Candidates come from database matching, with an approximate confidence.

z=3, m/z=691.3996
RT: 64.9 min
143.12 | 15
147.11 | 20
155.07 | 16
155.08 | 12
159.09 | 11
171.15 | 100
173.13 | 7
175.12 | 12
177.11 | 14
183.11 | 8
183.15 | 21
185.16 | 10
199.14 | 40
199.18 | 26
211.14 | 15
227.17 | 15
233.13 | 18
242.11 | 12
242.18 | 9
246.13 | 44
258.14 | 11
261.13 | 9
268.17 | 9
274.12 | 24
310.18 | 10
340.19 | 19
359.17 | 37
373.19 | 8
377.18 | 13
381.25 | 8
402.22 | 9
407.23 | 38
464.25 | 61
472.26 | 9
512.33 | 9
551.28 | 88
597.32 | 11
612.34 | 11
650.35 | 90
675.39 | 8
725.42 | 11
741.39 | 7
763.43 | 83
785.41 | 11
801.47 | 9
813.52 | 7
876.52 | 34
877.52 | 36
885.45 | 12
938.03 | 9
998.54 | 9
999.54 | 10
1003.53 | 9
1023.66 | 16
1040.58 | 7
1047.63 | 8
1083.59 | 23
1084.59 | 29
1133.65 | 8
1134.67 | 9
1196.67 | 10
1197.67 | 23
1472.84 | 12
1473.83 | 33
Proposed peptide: VVC[Carbamidomethyl]LKPLESGLLLVSGPYK (confidence 99%)
Modified residues: carbamidomethylation on C3 | Monoisotopic mass: 2071.1751 Da | Precursor mass error: +0.9 ppm | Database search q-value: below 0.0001 | Source protein: 60S ribosomal protein L6 (PTTT1_LOCUS46281, A0A8J9TCI9) | Precursor neutral mass: 2071.177 Da
Peak labels: [(147.11, "y1"), (155.08, "int GP"), (171.15, "a2"), (183.15, "int PL-CO"), (199.14, "b2"), (199.18, "int LL-CO"), (211.14, "int PL"), (227.17, "int LL"), (242.11, "int SGP"), (242.18, "int LK"), (246.13, "int C[Carbamidomethyl]L-CO"), (258.14, "int SGL"), (274.12, "int C[Carbamidomethyl]L"), (310.18, "y2"), (340.19, "int PLE"), (359.17, "b3"), (373.19, "int VC[Carbamidomethyl]L"), (402.22, "int C[Carbamidomethyl]LK"), (407.23, "y3"), (464.25, "y4"), (472.26, "b4"), (551.28, "y5"), (597.32, "int PLESGL"), (650.35, "y6"), (763.43, "y7"), (876.52, "y8"), (877.52, "y8 iso1"), (1083.59, "b10"), (1084.59, "b10 iso1"), (1133.65, "y11"), (1134.67, "y11 iso1"), (1196.67, "b11"), (1472.84, "y14")]

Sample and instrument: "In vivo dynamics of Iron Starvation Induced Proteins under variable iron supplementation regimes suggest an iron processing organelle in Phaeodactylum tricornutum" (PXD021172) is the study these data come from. The sample was prepared from Phaeodactylum tricornutum. Sample conditions: material: cells. Proteins were digested with trypsin. Measurements were performed with Q Exactive Plus as the instrument.